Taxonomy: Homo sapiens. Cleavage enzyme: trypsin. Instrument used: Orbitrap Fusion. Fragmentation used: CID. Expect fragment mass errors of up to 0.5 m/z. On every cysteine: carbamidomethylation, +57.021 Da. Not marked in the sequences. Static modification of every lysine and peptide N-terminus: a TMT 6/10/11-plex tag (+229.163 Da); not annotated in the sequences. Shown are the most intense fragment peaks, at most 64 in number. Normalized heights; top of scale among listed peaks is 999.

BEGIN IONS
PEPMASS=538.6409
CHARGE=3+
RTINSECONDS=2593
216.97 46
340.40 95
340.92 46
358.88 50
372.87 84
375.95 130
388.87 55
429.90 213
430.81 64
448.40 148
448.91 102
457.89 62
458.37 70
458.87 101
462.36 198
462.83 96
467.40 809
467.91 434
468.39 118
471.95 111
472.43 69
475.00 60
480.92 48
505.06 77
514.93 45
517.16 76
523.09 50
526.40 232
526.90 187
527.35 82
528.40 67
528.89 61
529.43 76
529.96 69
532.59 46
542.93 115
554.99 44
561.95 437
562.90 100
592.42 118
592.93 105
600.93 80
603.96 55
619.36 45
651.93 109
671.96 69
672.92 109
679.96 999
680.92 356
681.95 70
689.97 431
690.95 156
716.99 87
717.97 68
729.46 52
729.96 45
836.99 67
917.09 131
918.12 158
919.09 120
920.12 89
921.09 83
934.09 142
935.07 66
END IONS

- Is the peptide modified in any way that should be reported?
  Negative.

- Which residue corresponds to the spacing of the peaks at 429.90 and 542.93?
  Gap: 113.03 | Match: leucine or isoleucine (L/I) | Residue mass: 113.08

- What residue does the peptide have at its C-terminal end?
  Lysine [K].

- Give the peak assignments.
  340.40 b4 2+ | 358.88 y1-NH3 | 375.95 y1 | 388.87 b5 2+ | 429.90 b2 | 430.81 b2 isotope | 462.36 b6 2+ | 467.40 y6 2+ | 505.06 y2 | 514.93 a3 | 526.40 b7 2+ | 542.93 b3 | 554.99 b8 2+ | 561.95 y3 | 562.90 y3 isotope | 592.42 y8 2+ | 671.96 y4-H2O | 679.96 b4 | 680.92 b4 isotope | 689.97 y4 | 690.95 y4 isotope | 934.09 y6 | 935.07 y6 isotope

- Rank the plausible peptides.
  AEIHPFQGEK
Reliability: secure

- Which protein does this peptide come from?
  Protein MGARP (MGARP, Q8TDB4), residues 87 to 96.